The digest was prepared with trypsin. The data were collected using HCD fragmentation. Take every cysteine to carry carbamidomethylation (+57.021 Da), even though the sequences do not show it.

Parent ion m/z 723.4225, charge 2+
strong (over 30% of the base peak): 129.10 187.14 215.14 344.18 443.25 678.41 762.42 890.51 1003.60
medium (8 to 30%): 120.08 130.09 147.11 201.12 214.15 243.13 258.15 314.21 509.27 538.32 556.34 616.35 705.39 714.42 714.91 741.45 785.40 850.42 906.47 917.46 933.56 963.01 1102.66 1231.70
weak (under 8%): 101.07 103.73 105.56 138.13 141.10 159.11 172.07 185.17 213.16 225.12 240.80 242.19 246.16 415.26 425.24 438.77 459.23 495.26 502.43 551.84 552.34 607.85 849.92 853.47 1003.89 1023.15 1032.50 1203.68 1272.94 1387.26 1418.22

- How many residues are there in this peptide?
  A total of 13 residues.

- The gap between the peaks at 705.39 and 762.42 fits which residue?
  Spacing 57.03 -> glycine (G), residue mass 57.02.

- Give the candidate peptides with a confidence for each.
  TLEVLKGPVSFQK, near certain, 99%

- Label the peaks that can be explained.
  147.11 y1; 509.27 y4; 705.39 y6; 762.42 y7; 890.51 y8; 1003.60 y9; 1102.66 y10; 551.84 y10^2; 1231.70 y11; 616.35 y11^2; 215.14 b2; 344.18 b3; 443.25 b4; 556.34 b5; 741.45 b7; 129.10 y1-18; 130.09 y1-17; 258.15 y2-17; 425.24 b4-18; 538.32 b5-18; 187.14 a2; 415.26 a4; 714.42 precursor-18^2; 714.91 precursor-17^2; 185.17 internal-VL-28; 213.16 internal-VL; 225.12 internal-LE-18; 242.19 internal-LK; 243.13 internal-LE; 101.07 imm Q; 120.08 imm F; 552.34 y10^2 M+1

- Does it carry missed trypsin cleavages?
  1, on the C-terminal side of K6.

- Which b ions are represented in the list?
  b2, b3, b4, b5 and b7.

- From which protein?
  Hyaluronan mediated motility receptor (HMMR, O75330), residues 28 to 40.

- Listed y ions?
  y1, y4, y6, y7, y8, y9, y10 and y11.